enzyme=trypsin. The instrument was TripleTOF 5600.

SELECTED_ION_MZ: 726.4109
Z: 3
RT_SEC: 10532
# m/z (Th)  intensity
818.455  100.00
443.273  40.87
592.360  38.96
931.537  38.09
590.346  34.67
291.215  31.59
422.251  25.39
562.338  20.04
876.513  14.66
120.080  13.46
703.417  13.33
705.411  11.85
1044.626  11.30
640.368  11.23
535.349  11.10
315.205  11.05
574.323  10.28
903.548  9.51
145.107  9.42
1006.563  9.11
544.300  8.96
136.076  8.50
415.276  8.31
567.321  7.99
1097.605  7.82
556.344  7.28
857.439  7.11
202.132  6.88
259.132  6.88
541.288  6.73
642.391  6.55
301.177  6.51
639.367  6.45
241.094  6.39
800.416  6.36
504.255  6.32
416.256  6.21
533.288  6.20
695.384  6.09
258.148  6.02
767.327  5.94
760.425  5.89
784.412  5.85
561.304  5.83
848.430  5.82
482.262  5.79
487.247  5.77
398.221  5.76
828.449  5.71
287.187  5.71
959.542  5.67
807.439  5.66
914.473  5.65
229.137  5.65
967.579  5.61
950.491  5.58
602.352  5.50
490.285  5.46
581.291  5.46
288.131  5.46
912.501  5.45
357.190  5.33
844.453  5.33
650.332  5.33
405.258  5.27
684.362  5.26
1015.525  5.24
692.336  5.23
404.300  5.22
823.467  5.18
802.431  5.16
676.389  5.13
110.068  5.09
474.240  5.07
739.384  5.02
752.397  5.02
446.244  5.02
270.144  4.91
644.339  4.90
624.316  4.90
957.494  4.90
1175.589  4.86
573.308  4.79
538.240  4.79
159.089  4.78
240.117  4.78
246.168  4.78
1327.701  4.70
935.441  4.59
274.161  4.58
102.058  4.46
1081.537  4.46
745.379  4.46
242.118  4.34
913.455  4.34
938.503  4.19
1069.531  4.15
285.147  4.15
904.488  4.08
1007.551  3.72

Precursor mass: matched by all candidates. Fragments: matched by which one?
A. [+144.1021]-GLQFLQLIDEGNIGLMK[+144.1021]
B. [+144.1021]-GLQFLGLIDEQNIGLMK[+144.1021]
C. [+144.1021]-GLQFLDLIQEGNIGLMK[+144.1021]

The answer is [+144.1021]-GLQFLDLIQEGNIGLMK[+144.1021], option C. Matched b and y ions per candidate: 9 for A, 8 for B and 12 for C.

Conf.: confident
Labelled peaks: Imm-F = 120.080, b_1 = 202.132, y_1 = 291.215, a_3 = 415.276, y_2 = 422.251, b_3 = 443.273, y_3 = 535.349, b_4-NH3 = 573.308, b_4 = 590.346, y_4 = 592.360, b_5 = 703.417, b_6 = 818.455, y_7 = 876.513, a_7 = 903.548, b_7 = 931.537, b_8 = 1044.626